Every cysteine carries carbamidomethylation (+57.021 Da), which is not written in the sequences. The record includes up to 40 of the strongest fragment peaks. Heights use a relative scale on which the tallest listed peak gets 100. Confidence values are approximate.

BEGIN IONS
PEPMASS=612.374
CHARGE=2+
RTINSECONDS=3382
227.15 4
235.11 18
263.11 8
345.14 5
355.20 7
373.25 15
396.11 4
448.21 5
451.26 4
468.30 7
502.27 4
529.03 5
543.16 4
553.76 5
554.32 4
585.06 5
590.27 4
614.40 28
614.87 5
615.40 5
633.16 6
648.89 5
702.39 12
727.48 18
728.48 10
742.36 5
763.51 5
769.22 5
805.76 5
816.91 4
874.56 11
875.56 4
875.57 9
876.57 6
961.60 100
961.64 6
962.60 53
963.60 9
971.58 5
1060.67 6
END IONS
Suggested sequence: YVSFLLQLLK
Confidence in the match: almost certain
Modifications: none
Share of listed intensity explained: 51%
Bond coverage: 5 of 9
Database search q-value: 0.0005
Measured neutral mass: 1222.733 Da
Residues the ladder does not order: Y1-V2, L6-Q7, L8-K10
Assignments: [(235.11, "a2"), (263.11, "b2"), (355.20, "y3-H2O"), (373.25, "y3"), (614.40, "y5"), (727.48, "y6"), (728.48, "y6 isotope"), (874.56, "y7"), (875.56, "y7 isotope"), (961.60, "y8")]

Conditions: Biological source: Euglena gracilis. Conditions of this sample: strain: NIES-48; material: cells; treatment: anaerobic (sealed, dark, no shaking, 2 days); medium: nitrogen-free modified Cramer-Myers medium pH 3.5; extract: K-epsilon-GG ubiquitin remnant peptide enrichment; method: timsTOF HT, 60 min gradient, DDA. Enzyme: trypsin. Fragment m/z values are accurate only to about 0.5.